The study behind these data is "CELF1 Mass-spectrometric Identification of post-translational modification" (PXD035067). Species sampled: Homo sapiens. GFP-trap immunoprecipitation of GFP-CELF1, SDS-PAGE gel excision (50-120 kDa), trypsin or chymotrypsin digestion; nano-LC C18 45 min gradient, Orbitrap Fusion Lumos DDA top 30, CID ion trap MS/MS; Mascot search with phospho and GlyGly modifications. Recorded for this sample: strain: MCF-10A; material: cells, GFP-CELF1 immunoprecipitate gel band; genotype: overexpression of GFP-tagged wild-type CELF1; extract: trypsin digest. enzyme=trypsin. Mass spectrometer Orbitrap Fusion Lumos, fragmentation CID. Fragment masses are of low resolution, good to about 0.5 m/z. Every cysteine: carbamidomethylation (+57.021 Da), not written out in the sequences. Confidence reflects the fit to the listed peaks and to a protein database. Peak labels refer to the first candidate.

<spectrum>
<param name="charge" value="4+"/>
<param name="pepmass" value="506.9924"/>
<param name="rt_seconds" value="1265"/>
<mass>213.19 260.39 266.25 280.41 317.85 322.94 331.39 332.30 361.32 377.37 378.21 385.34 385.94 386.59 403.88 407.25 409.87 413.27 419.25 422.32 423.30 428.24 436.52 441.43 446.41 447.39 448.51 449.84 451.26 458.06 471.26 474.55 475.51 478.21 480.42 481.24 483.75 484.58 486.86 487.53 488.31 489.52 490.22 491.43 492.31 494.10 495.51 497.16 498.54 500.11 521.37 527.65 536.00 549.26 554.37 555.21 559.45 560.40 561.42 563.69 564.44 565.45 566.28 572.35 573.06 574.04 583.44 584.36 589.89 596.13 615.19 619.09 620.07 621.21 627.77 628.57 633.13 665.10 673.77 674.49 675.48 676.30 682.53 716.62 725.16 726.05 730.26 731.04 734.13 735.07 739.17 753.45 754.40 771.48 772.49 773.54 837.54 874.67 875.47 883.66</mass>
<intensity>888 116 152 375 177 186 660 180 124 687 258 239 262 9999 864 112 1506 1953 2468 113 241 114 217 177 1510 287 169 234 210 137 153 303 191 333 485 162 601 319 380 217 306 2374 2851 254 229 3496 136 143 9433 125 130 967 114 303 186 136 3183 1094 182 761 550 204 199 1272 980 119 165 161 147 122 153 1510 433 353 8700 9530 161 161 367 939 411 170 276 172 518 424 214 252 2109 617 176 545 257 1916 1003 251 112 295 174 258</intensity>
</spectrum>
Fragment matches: y3 = 331.39 | y7^2+ = 386.59 | b11^3+ = 419.25 | y4 = 446.41 | y4 13C = 447.39 | b14^3+ = 527.65 | b5 = 549.26 | y5 = 559.45 | y5 13C = 560.40 | b11-18^2+ = 619.09 | b11^2+ = 627.77 | y6 = 674.49 | y6 13C = 675.48 | y12^2+ = 682.53 | b13^2+ = 734.13 | y7 = 771.48 | y7 13C = 772.49 | b16^2+ = 883.66
Sequences that fit:
1) KM(ox)N(deam)GTLDHPDQPDLDAIK, 0.90
Chemical formula: C85H137N23O32S; Monoisotopic mass: 2023.9521 Da; Cleavages seen: 8 of 17; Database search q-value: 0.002; Source protein: Isoform 4 of CUGBP Elav-like family member 1 (CELF1, Q92879-4); Neutral mass: 2023.940 Da